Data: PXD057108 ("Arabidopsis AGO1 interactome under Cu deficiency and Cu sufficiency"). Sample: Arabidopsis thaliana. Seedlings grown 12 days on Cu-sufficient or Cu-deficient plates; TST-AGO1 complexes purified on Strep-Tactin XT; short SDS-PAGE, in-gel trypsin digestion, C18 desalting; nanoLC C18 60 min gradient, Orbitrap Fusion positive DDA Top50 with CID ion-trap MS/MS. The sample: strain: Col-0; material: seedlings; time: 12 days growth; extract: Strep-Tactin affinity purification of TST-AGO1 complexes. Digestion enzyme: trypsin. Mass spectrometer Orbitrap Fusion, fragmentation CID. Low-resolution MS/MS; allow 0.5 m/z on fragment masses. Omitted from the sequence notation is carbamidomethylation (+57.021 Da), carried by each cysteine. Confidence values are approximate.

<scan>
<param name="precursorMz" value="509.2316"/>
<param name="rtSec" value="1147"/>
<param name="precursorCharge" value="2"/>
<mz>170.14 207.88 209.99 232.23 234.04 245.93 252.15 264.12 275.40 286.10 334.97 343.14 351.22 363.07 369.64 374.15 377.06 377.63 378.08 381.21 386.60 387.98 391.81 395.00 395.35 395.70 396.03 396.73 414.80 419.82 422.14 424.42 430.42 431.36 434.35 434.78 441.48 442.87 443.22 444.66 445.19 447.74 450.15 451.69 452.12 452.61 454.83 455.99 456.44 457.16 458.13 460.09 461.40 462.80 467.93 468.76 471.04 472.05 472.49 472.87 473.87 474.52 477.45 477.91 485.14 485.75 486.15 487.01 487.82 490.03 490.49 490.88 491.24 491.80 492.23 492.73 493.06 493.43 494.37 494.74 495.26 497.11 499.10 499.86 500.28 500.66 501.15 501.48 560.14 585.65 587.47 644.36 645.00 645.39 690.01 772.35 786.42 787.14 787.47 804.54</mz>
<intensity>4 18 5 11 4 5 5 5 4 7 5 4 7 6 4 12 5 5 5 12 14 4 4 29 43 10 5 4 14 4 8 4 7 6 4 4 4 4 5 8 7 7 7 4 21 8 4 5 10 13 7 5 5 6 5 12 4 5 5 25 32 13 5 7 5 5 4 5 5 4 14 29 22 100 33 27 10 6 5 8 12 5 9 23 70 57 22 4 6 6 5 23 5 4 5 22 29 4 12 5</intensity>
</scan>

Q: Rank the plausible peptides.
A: NMQGSGGPGGR (confidence 0.99)

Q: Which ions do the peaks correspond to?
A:
232.23  y2
374.15  b3
500.66  parent-H2O²⁺
644.36  y8
772.35  y9
786.42  b9

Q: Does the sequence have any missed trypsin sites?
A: There are none.

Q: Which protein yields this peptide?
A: Zinc finger CCCH domain-containing protein 52 (At5g06770, Q9FG30), residues 86 to 96; number of other genes with the same peptide: 2.

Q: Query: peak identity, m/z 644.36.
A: At m/z 644.36 the ion is y8, which denotes the last 8 residues (GSGGPGGR), charge 1+.